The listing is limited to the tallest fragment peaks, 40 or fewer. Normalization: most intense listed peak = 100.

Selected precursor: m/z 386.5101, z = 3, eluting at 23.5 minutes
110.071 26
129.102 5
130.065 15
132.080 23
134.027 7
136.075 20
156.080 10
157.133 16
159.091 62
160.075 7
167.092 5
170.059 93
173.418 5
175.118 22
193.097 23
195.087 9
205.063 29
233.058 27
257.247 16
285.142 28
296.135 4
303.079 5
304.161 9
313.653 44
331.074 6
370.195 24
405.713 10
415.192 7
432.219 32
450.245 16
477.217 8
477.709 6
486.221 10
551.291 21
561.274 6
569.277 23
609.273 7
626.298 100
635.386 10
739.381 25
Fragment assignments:
| m/z | ion |
|---|---|
| 175.118 | y1+ +R |
| 304.161 | y2+ +E |
| 432.219 | y3+ +Q |
| 569.277 | y4+ +H |
| 285.142 | y4++ |
| 626.298 | y5+ +G |
| 313.653 | y5++ |
| 739.381 | y6+ +I |
| 370.195 | y6++ |
| 405.713 | y7++ +A |
| 486.221 | y8++ +C[+58.0055] |
| 415.192 | y3-NH3+ |
| 609.273 | y5-NH3+ |
| 477.217 | y8-H2O++ |
| 477.709 | y8-NH3++ |
| 167.092 | int GH-CO |
| 195.087 | int GH |
| 205.063 | int C[+58.0055]A-CO |
| 233.058 | int C[+58.0055]A |
| 110.071 | imm(H) |
| 159.091 | imm(W) |
ID: WC[+58.0055]AIGHQER, probability 99%
Modified residues: carboxymethylation on C2; Chemical formula: C49H72N16O15S; Error: +0.1 ppm; Share of listed intensity explained: 62%; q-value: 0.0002; Protein match: Serotransferrin (TF, Q29443); Species: Bos taurus; Stretches of unproven order: none

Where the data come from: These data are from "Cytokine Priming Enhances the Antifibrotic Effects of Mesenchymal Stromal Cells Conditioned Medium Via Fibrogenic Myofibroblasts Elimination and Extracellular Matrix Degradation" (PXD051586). Material from Homo sapiens was analysed. Sample details: strain: adipose-derived mesenchymal stromal cells; material: conditioned medium; treatment: none (resting); extract: proteins retained on 3 kDa filter. Digestion: trypsin. The spectra were recorded on Orbitrap Fusion.